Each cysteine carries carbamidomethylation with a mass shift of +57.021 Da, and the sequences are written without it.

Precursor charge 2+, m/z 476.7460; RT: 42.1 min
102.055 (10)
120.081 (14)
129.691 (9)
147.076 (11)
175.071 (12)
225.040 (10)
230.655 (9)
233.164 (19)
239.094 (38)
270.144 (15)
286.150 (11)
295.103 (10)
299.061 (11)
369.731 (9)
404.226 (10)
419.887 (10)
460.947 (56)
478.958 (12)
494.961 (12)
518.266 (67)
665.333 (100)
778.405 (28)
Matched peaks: 665.33 is y5; 518.27 is y4; 778.41 is y6; 270.14 is b3-H2O; 120.08 is imm. F; 175.07 is b2; 147.08 is a2; 286.15 is y2-NH3; 404.23 is y3
Proposed peptides:
#1 SSLFNTQR (99%)
Calculated mass: 951.4774 Da
Share of listed intensity explained: 55%
Species: Vibrio cholerae
Observed mass: 951.477 Da

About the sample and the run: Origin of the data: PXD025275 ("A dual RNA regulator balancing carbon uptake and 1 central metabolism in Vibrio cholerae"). The sample derives from Vibrio cholerae O1 biovar El Tor str. N16961. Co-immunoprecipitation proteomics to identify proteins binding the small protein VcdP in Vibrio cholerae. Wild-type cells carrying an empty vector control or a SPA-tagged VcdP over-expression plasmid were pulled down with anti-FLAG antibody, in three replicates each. The sample: material: cell lysate immunoprecipitate; genotype: wild type with SPA-tagged vcdP over-expression plasmid; treatment: anti-FLAG pull-down; medium: LB; time: mid-log phase. The protease here was trypsin. Instrument used: Q Exactive Plus. Fragmentation used: HCD.